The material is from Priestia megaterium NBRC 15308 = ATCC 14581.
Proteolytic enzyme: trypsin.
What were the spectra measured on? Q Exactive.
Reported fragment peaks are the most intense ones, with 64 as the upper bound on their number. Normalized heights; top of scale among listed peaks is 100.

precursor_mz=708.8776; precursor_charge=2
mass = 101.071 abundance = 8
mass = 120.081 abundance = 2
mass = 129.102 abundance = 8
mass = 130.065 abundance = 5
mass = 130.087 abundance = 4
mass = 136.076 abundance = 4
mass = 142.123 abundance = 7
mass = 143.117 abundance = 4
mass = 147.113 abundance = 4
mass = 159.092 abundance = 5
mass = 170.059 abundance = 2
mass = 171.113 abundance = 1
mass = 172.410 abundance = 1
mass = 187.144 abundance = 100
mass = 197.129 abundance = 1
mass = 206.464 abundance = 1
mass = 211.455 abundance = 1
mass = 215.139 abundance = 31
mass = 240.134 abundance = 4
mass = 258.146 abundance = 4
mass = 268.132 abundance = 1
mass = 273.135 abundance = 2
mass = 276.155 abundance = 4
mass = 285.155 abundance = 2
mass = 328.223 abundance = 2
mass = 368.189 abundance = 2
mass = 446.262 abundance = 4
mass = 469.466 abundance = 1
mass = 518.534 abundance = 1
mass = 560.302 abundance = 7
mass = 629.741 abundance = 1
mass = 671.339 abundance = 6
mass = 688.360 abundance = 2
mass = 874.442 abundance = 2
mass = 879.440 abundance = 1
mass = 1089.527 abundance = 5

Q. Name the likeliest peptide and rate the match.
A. TILTNWQNGLEK
Chance of being right: 99%
Also possible: -

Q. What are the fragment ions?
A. immonium Q at 101.071 | y1-H2O at 129.102 | y1-NH3 at 130.087 | int. GL-CO at 143.117 | y1 at 147.113 | immonium W at 159.092 | int. GL at 171.113 | a2 at 187.144 | b2-H2O at 197.129 | b2 at 215.139 | y2-H2O at 258.146 | y2 at 276.155 | int. NGL at 285.155 | b3 at 328.223 | y4 at 446.262 | y5 at 560.302 | y6-NH3 at 671.339 | y6 at 688.360 | y7 at 874.442 | y9 at 1089.527

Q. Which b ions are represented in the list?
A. b2 and b3.

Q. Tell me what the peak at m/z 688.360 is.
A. At m/z 688.360 the ion is y6, which denotes the last 6 residues (QNGLEK), charge 1+.